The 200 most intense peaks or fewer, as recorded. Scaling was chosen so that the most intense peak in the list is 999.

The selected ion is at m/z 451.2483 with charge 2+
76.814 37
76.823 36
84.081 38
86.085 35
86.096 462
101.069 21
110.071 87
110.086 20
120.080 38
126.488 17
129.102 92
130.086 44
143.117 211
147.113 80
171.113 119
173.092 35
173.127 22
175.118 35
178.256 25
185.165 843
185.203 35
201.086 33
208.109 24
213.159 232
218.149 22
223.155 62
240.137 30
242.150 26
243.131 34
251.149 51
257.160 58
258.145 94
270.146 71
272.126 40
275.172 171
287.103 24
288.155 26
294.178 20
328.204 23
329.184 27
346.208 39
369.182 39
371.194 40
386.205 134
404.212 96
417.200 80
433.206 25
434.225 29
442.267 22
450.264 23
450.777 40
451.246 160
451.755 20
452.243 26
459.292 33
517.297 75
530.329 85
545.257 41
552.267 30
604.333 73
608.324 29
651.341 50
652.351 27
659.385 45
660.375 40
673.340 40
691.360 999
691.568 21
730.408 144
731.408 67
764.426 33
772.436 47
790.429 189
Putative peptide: HLVSNGFK (confidence 0.98)
Molecular formula: C41H64N12O11
Explained intensity: 21%
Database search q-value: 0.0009
Observed mass: 900.482 Da
Order not shown by the fragments: S4-G6
Assigned peaks:
147.113 → y1
294.178 → y2
552.267 → y5
651.341 → y6
764.426 → y7
251.149 → b2
608.324 → b6
129.102 → y1-H2O
130.086 → y1-NH3
369.182 → b7-H2O 2+
223.155 → a2
451.246 → prec 2+
84.081 → immonium K-NH3
86.096 → immonium L/I
110.071 → immonium H
120.080 → immonium F

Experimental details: Experimental condition: organism: Saccharomyces cerevisiae. Protease for the digest: trypsin. The fragments were produced by HCD.